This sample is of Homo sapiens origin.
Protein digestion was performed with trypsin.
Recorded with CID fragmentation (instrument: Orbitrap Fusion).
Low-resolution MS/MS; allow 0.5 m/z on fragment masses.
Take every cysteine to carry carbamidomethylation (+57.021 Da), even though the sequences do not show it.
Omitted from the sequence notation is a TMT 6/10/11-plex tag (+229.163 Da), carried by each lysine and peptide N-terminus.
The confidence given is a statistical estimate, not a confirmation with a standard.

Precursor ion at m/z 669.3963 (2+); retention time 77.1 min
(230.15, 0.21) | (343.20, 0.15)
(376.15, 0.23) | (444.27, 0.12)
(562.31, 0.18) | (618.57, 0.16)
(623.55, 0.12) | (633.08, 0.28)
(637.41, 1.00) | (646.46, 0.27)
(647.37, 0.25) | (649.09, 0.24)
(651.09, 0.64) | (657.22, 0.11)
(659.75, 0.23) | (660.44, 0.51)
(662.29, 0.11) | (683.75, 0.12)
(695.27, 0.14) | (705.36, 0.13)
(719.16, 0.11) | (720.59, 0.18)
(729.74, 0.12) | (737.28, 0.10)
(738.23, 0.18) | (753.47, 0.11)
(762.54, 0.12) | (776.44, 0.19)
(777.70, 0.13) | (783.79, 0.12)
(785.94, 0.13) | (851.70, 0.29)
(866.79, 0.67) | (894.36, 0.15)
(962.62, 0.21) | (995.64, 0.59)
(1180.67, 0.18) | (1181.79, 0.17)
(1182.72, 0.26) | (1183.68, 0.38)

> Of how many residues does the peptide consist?
Its length is 8 residues.

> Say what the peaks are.
376.15 -> y1 +K, 562.31 -> y2 +W, 720.59 -> y4 +SA, 894.36 -> y6 +SS, 995.64 -> y7 +T, 343.20 -> b1 +L, 444.27 -> b2 +T, 618.57 -> b4 +SS, 705.36 -> b5 +S, 776.44 -> b6 +A, 962.62 -> b7 +W, 660.44 -> p-H2O++

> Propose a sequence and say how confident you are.
LTSSSAWK, 0.99

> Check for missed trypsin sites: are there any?
No.

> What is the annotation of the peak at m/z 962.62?
m/z 962.62 is labelled b7, which refers to the first 7 residues (LTSSSAW), charge 1+.

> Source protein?
Transcription factor HIVEP2 (HIVEP2, P31629), residues 1718 to 1725.

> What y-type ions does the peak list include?
y1, y2, y4, y6 and y7.